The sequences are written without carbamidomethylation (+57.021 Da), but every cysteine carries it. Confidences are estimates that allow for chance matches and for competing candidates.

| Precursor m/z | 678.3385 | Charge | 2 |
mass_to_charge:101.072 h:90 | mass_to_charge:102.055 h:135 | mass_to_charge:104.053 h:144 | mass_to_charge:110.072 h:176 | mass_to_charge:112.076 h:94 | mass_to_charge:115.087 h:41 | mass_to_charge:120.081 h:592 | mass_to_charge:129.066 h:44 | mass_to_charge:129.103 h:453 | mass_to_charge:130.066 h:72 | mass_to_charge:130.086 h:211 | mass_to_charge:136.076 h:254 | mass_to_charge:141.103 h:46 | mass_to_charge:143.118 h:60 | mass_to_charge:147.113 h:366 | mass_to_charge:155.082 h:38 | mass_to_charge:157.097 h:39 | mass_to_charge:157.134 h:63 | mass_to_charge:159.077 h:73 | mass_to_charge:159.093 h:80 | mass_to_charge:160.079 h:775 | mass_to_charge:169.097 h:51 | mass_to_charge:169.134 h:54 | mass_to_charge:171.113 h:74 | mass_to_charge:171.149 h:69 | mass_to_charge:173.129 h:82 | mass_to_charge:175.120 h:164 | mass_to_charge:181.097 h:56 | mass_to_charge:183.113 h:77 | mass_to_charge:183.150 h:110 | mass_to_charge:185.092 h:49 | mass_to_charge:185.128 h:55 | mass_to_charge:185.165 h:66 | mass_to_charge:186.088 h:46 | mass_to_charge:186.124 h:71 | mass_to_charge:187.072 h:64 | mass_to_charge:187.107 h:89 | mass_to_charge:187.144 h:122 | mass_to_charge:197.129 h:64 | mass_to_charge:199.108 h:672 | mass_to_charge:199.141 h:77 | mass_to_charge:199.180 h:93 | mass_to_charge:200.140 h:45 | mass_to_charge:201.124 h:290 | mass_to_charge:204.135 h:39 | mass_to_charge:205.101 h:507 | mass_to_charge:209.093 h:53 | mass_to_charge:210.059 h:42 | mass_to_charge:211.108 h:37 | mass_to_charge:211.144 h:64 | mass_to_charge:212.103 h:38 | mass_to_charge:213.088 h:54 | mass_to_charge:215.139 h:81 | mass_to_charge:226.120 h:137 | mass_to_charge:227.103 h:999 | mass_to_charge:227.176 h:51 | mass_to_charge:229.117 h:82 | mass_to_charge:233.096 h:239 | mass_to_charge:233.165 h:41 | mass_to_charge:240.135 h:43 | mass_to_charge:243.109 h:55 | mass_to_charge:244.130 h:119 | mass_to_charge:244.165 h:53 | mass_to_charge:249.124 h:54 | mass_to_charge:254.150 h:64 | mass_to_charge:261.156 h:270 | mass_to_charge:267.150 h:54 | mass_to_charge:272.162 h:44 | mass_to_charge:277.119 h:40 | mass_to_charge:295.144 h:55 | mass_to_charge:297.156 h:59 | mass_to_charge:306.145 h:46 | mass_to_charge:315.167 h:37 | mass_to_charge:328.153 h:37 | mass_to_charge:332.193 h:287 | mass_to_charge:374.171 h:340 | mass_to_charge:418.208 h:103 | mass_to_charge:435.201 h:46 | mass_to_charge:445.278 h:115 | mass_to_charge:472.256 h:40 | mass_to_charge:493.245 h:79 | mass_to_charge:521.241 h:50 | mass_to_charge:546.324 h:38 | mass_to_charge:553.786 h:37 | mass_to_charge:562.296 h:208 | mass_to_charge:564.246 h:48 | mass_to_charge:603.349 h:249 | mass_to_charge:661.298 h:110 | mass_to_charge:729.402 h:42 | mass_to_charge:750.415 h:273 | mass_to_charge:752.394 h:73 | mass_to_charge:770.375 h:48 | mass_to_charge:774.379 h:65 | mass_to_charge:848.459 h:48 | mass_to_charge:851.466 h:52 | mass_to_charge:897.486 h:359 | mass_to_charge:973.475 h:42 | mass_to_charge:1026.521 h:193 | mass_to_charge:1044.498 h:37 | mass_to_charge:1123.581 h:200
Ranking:
#1 MTPEFFGTIANK (confidence 99%)
Chemical formula: C62H94N14O18S; Theoretical neutral mass: 1354.6591 Da; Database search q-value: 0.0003; Order taken from the database: M1-T2
Fragment annotation: immonium E at 102.06 | immonium M at 104.05 | immonium F at 120.08 | y1-H2O at 129.10 | y1-NH3 at 130.09 | y1 at 147.11 | a2 at 205.10 | b2 at 233.10 | y2-NH3 at 244.13 | internal-GTI-H2O at 254.15 | y2 at 261.16 | internal-GTI at 272.16 | internal-FGT at 306.15 | y3-NH3 at 315.17 | internal-TPE at 328.15 | y3 at 332.19 | internal-PEF at 374.17 | y4 at 445.28 | internal-PEFF at 521.24 | y5 at 546.32 | y10-NH3++ at 553.79 | y10++ at 562.30 | y6 at 603.35 | y7 at 750.42 | y8 at 897.49 | y9 at 1026.52 | y10 at 1123.58

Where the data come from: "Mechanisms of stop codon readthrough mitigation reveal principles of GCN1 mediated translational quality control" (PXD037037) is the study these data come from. Species listed for the study: Caenorhabditis elegans and Homo sapiens. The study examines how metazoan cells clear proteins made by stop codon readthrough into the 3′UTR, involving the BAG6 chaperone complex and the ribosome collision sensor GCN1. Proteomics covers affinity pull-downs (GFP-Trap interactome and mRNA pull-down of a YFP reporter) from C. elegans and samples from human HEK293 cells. The proteins were cleaved with trypsin. Instrument: Q Exactive HF, HCD.